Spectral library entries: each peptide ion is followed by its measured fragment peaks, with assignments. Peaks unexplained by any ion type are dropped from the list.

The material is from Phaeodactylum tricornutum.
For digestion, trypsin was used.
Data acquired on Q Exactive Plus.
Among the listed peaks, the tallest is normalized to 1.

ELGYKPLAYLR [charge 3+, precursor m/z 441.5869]
* 102.055 -> 0.129 a1
* 136.075 -> 0.741 Y immonium
* 158.092 -> 0.073 y1-NH3
* 175.119 -> 0.445 y1
* 183.149 -> 0.097 internal PL-CO
* 207.112 -> 0.090 internal AY-CO
* 211.144 -> 0.072 internal PL
* 215.138 -> 0.379 a2
* 225.123 -> 0.162 b2-H2O
* 235.108 -> 0.050 internal AY
* 271.176 -> 0.093 y2-NH3
* 282.180 -> 0.075 internal PLA
* 288.202 -> 0.222 y2
* 292.167 -> 0.058 internal YK
* 339.238 -> 0.043 internal KPL
* 348.190 -> 0.058 internal LAY
* 366.723 -> 0.066 y6^2+
* 410.273 -> 0.035 internal KPLA
* 430.771 -> 0.102 y7^2+
* 434.240 -> 0.046 y3-NH3
* 446.239 -> 0.064 internal GYKP
* 451.266 -> 0.346 y3
* 522.303 -> 0.386 y4
* 635.389 -> 0.120 y5
* 715.415 -> 0.040 y6-NH3
* 732.437 -> 1.000 y6
* 860.532 -> 0.038 y7
Match confidence: 99%

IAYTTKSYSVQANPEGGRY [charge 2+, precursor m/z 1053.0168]
* 452.226 -> 0.233 y4
* 532.276 -> 0.165 b5-H2O
* 678.313 -> 0.492 y6
* 765.415 -> 0.182 b7
* 778.375 -> 0.083 y14^2+
* 792.368 -> 0.260 y7
* 863.401 -> 0.239 y8
* 879.428 -> 0.075 y16^2+
* 952.451 -> 0.155 y17-NH3^2+
* 960.963 -> 0.101 y17^2+
* 991.458 -> 0.414 y9
* 996.479 -> 0.082 y18^2+
* 1044.011 -> 0.088 precursor-H2O^2+
* 1044.515 -> 0.269 precursor-NH3^2+
* 1090.532 -> 0.094 y10
* 1177.560 -> 0.390 y11
* 1340.624 -> 0.388 y12
* 1427.656 -> 1.000 y13
* 1555.752 -> 0.322 y14
* 1656.813 -> 0.184 y15
* 1757.864 -> 0.102 y16
Match confidence: 99%

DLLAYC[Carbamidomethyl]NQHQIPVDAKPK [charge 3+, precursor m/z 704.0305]
* 147.113 -> 0.079 y1
* 157.133 -> 0.060 internal LA-CO
* 169.133 -> 0.048 internal PV-CO
* 185.128 -> 0.048 internal LA
* 197.128 -> 0.036 internal PV
* 200.139 -> 0.055 internal AK
* 201.123 -> 1.000 a2
* 226.154 -> 0.136 y2-H2O
* 229.118 -> 0.659 b2
* 244.165 -> 0.538 y2
* 266.124 -> 0.030 internal QH
* 312.155 -> 0.127 internal PVD
* 315.166 -> 0.037 internal DAK
* 324.101 -> 0.029 internal YC[Carbamidomethyl]
* 342.202 -> 0.240 b3
* 372.260 -> 0.060 y3
* 377.726 -> 0.034 y7^2+
* 379.208 -> 0.027 internal HQI
* 383.192 -> 0.151 internal PVDA
* 413.239 -> 0.060 b4
* 443.297 -> 0.151 y4
* 508.223 -> 0.043 internal LAYC[Carbamidomethyl]
* 511.287 -> 0.193 internal PVDAK
* 558.324 -> 0.056 y5
* 754.445 -> 0.333 y7
* 767.891 -> 0.058 y13^2+
* 849.422 -> 0.101 y14^2+
* 867.531 -> 0.059 y8
* 884.943 -> 0.123 y15^2+
* 941.486 -> 0.053 y16^2+
* 995.590 -> 0.044 y9
* 1132.650 -> 0.062 y10
Match confidence: 99%

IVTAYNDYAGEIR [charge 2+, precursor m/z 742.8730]
* 129.065 -> 0.040 internal AG
* 136.075 -> 0.579 Y immonium
* 145.096 -> 0.168 internal TA-CO
* 155.081 -> 0.064 internal TA-H2O
* 158.091 -> 0.048 y1-NH3
* 173.091 -> 0.148 internal TA
* 173.127 -> 0.055 internal VT-CO
* 175.118 -> 0.325 y1
* 183.112 -> 0.073 internal VT-H2O
* 185.164 -> 1.000 a2
* 201.122 -> 0.119 internal VT
* 207.112 -> 0.049 internal AY-CO
* 213.159 -> 0.588 b2
* 235.106 -> 0.053 internal AY
* 254.148 -> 0.070 internal VTA-H2O
* 272.160 -> 0.040 internal VTA
* 278.112 -> 0.064 internal YN
* 288.201 -> 0.268 y2
* 296.195 -> 0.222 b3-H2O
* 314.205 -> 0.180 b3
* 336.155 -> 0.082 internal TAY
* 367.232 -> 0.139 b4-H2O
* 385.243 -> 0.049 b4
* 393.137 -> 0.082 internal YND
* 474.264 -> 0.160 y4
* 545.301 -> 0.252 y5
* 708.363 -> 0.558 y6
* 823.390 -> 0.275 y7
* 920.398 -> 0.073 y8-NH3
* 937.431 -> 0.558 y8
* 1083.463 -> 0.050 y9-NH3
* 1100.495 -> 0.575 y9
* 1171.532 -> 0.344 y10
* 1272.579 -> 0.729 y11
* 1371.655 -> 0.058 y12
Match confidence: 99%

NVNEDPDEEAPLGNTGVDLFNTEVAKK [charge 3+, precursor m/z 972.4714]
* 200.139 -> 0.167 internal AK
* 211.143 -> 0.124 internal PL
* 213.086 -> 0.336 internal DP
* 214.117 -> 1.000 b2
* 216.097 -> 0.209 internal NT
* 226.081 -> 0.262 internal NE-H2O
* 227.065 -> 0.116 internal ED-H2O
* 244.091 -> 0.625 internal NE
* 245.075 -> 0.121 internal ED
* 275.206 -> 0.211 y2
* 311.133 -> 0.156 b3-NH3
* 328.160 -> 0.320 b3
* 330.128 -> 0.114 internal EEA
* 341.108 -> 0.132 internal NED-H2O
* 342.128 -> 0.371 internal EDP
* 346.243 -> 0.393 y3
* 359.118 -> 0.516 internal NED
* 382.206 -> 0.252 internal PLGN
* 445.312 -> 0.210 y4
* 457.203 -> 0.135 b4
* 471.171 -> 0.442 internal PDEE
* 542.206 -> 0.531 internal PDEEA
* 555.202 -> 0.124 b5-NH3
* 572.228 -> 0.133 b5
* 574.351 -> 0.121 y5
* 675.404 -> 0.203 y6
* 789.440 -> 0.375 y7
* 893.473 -> 0.269 y17-NH3^2+
* 901.984 -> 0.503 y17^2+
* 902.483 -> 0.684 y17^2+ 13C
* 936.513 -> 0.357 y8
* 937.511 -> 0.429 y18^2+
* 1049.598 -> 0.390 y9
* 1164.070 -> 0.130 y22-NH3^2+
* 1164.618 -> 0.591 y10
* 1172.590 -> 0.221 y22^2+
* 1173.083 -> 0.509 y22^2+ 13C
* 1320.710 -> 0.350 y12
* 1321.710 -> 0.404 y12 13C
* 1421.760 -> 0.263 y13
* 1592.817 -> 0.340 y15
* 1593.817 -> 0.405 y15 13C
* 1785.953 -> 0.186 y17-NH3
* 1802.954 -> 0.559 y17
* 1803.956 -> 0.844 y17 13C
* 1873.969 -> 0.128 y18
Match confidence: 99%

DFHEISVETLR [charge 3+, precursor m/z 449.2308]
* 102.055 -> 0.323 E immonium
* 110.071 -> 0.861 H immonium
* 112.087 -> 0.059 R-NH3 immonium
* 120.081 -> 0.380 F immonium
* 158.092 -> 0.172 y1-NH3
* 159.112 -> 0.165 internal SV-CO
* 173.128 -> 0.722 internal IS-CO
* 175.119 -> 0.814 y1
* 183.113 -> 0.064 internal IS-H2O
* 187.107 -> 0.065 internal SV
* 187.144 -> 0.172 internal TL-CO
* 197.129 -> 0.060 internal TL-H2O
* 201.123 -> 0.177 internal IS
* 215.139 -> 0.117 internal TL
* 229.117 -> 0.065 internal VE
* 235.107 -> 0.110 a2
* 249.098 -> 0.065 internal HE-H2O
* 267.107 -> 0.158 internal HE
* 271.175 -> 0.138 y2-NH3
* 285.134 -> 0.082 internal FH
* 288.202 -> 0.195 y2
* 382.149 -> 0.105 b3-H2O
* 389.250 -> 0.680 y3
* 400.160 -> 0.499 b3
* 414.175 -> 0.079 internal FHE
* 500.281 -> 0.385 y4-H2O
* 518.292 -> 1.000 y4
* 529.202 -> 0.580 b4
* 617.360 -> 0.180 y5
* 642.287 -> 0.161 b5
* 704.391 -> 0.075 y6
* 711.308 -> 0.309 b6-H2O
* 729.317 -> 0.150 b6
Match confidence: 99%